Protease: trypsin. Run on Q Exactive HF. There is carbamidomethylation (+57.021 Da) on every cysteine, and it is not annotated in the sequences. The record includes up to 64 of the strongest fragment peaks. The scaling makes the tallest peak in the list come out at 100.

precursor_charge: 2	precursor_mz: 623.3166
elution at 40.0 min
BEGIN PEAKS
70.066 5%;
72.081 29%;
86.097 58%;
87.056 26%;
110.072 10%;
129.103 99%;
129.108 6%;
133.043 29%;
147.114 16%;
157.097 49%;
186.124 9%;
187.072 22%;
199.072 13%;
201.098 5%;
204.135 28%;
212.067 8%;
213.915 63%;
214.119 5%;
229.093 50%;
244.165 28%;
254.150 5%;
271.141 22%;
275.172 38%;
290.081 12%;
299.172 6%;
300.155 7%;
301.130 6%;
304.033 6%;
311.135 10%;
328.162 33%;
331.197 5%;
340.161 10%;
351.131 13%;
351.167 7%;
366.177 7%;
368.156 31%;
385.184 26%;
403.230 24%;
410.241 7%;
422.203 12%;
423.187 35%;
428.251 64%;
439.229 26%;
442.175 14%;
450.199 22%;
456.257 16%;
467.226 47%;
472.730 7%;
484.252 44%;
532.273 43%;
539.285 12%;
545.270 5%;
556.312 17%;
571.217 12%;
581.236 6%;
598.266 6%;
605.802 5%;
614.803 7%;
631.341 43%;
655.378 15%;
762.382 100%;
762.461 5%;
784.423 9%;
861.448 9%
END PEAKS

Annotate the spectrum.
  72.081 imm(V)
  87.056 imm(N)
  129.103 a2
  147.114 y1
  157.097 b2
  186.124 y2-H2O
  201.098 int(NN-CO)
  204.135 y2
  214.119 int(VN)
  229.093 int(NN)
  271.141 b3
  275.172 y3
  328.162 int(VNN)
  368.156 b4-NH3
  385.184 b4
  403.230 y4
  456.257 a5
  467.226 b5-NH3
  484.252 b5
  532.273 y5
  545.270 y10(2+)
  598.266 b6-NH3
  614.803 parent-NH3(2+)
  631.341 y6
  762.382 y7
  861.448 y8

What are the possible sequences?
GVNNVMVEQAGK
Assignment confidence: firm

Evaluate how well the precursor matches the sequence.
m/z calculated: 623.3164. Resulting error: +0.3 ppm.

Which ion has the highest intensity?
You are looking at y7 at m/z 762.382, which corresponds to the last 7 residues (MVEQAGK), charge 1+.

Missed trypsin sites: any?
There are none.

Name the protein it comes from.
acetylornithine transaminase (CNAG_00622, J9VM27), residues 100 to 111.